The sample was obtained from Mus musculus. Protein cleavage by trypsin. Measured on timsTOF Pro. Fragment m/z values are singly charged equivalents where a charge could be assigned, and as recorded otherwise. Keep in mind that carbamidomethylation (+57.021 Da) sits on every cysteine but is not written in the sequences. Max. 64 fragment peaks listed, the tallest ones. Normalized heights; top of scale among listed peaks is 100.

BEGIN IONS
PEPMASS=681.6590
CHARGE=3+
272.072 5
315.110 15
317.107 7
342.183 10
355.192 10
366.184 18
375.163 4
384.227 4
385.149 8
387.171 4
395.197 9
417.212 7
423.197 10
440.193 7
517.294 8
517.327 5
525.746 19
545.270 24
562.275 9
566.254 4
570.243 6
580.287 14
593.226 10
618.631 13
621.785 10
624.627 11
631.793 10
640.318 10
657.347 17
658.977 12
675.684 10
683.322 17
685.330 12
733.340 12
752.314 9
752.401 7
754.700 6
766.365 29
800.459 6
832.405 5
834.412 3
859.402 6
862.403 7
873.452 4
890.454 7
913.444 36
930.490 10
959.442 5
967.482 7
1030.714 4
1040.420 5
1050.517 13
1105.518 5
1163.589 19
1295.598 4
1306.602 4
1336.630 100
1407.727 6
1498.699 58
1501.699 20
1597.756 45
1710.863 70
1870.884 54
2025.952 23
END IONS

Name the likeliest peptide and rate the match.
ATCLVYGDLHFVTFDER
Confidence: 99%
Could also be: nothing close

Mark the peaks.
y14 at 1710.863, y12 at 1498.699, y15 at 1870.884, y13 at 1597.756, y7 at 913.444, y6 at 766.365, b5 at 545.270, y9 at 1163.589, y8^2 at 525.746, b3-H2O at 315.110, y8 at 1050.517, internal GDLH at 423.197, y4 at 566.254

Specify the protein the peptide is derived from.
Zonadhesin (Zan, O88799), residues 1280 to 1296; it is shared, with other genes numbering 1.

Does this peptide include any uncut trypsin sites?
No missed sites.

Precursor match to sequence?
Calculated m/z: 681.6595; error: -0.8 ppm.

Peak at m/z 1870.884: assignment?
Assignment for m/z 1870.884: y15, i.e. the last 15 residues (CLVYGDLHFVTFDER), charge 1+.